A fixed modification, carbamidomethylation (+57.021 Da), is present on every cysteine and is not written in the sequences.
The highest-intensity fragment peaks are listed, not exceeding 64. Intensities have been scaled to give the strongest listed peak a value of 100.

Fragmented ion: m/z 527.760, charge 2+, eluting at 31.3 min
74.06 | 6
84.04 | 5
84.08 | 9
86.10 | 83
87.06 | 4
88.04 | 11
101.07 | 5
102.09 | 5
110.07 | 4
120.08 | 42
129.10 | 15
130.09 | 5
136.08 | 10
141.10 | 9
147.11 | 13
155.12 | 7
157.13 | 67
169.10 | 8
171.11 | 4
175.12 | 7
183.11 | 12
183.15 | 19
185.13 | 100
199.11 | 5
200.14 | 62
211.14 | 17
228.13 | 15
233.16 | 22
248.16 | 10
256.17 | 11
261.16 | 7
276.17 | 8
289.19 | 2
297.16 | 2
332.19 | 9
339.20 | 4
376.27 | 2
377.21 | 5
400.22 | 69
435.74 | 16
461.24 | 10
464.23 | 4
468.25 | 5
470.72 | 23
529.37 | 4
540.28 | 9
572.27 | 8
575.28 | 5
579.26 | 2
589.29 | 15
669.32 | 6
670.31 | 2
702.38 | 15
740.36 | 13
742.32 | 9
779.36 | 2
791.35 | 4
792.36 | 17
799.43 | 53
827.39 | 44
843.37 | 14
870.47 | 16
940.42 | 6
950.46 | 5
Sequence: NLSAEYTTR (0.95)
Mods: none
Molecular formula: C44H71N13O17
Monoisotopic mass: 1053.5091 Da
Explained intensity: 28%
Bond coverage: 7 of 8
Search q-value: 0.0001
From protein: Uncharacterized protein (GL50803_0022543, A8BCJ6)
Residues whose order the peaks leave open: N1-L2
Annotation: immonium T = 74.06, immonium E-H2O = 84.04, immonium L/I = 86.10, a1 = 87.06, immonium Y = 136.08, y1 = 175.12, a2 = 200.14, b2 = 228.13, y2 = 276.17, b3-H2O = 297.16, y3 = 377.21, y4 = 540.28, y5 = 669.32, y6 = 740.36, b7 = 779.36, y7 = 827.39
Looks chimeric with: LPTYDSETK (2+), giving y1 = 147.11, b2 = 211.14, y2 = 248.16, y4 = 464.23, y5 = 579.26, y6 = 742.32, y7 = 843.37, y8 = 940.42

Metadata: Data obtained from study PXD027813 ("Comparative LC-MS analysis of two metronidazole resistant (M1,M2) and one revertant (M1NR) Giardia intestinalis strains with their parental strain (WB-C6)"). The sample material stems from Giardia lamblia ATCC 50803. The protease here was trypsin. Tandem mass spectra were obtained on Q Exactive Plus by means of HCD fragmentation.